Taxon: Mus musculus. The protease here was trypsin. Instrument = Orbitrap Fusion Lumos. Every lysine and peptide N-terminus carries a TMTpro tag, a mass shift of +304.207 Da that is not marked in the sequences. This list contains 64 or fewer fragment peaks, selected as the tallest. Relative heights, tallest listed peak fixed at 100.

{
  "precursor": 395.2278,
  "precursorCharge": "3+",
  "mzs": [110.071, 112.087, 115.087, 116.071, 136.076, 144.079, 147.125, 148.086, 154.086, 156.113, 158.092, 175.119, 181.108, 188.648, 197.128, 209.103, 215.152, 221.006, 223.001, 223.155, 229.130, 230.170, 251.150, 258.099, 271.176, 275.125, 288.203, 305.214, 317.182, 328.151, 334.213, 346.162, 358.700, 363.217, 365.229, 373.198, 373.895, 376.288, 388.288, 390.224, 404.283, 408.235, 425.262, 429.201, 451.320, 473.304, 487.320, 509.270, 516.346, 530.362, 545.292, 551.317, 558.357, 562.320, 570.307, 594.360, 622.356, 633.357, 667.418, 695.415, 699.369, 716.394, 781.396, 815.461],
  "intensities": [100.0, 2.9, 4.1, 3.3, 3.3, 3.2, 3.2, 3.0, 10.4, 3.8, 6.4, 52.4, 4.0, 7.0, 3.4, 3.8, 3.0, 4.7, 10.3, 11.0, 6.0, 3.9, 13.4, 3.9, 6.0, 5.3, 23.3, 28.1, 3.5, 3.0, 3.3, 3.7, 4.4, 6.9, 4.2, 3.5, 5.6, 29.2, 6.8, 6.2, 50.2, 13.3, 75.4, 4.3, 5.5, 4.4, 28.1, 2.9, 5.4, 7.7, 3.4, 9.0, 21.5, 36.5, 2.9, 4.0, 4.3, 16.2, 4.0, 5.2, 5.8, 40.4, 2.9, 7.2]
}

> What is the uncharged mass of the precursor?
Taking the proton mass 1.00728 off the m/z and then multiplying by 3 gives 1182.662 Da.

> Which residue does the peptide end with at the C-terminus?
Arginine, symbol R.

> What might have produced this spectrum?
VM[+15.9949]AHHLR
Conf.: secure

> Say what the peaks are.
175.12 (y1), 288.20 (y2), 425.26 (y3), 562.32 (y4), 633.36 (y5), 317.18 (y5++), 404.28 (b1), 551.32 (b2), 622.36 (b3), 158.09 (y1-NH3), 271.18 (y2-NH3), 408.24 (y3-NH3), 545.29 (y4-NH3), 716.39 (y6-CH4SO), 487.32 (b2-CH4SO), 558.36 (b3-CH4SO), 695.42 (b4-CH4SO), 376.29 (a1), 594.36 (a3), 373.90 (p-CH4SO+++), 181.11 (int AH-CO), 209.10 (int AH), 223.16 (int HL-CO), 251.15 (int HL), 275.13 (int HH), 346.16 (int AHH), 110.07 (Imm-H), 112.09 (Imm-R-NH3), 305.21 (intact tag)

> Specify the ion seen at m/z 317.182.
The ion observed at m/z 317.182 is y5++. It represents the last 5 residues (AHHLR), charge 2+.

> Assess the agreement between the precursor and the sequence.
The m/z should be 395.2278 in theory, so the error is -0.1 ppm.

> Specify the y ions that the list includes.
y1, y2, y3, y4 and y5.

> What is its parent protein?
1-phosphatidylinositol 4,5-bisphosphate phosphodiesterase delta-1 (Plcd1, Q8R3B1), residues 400 to 406.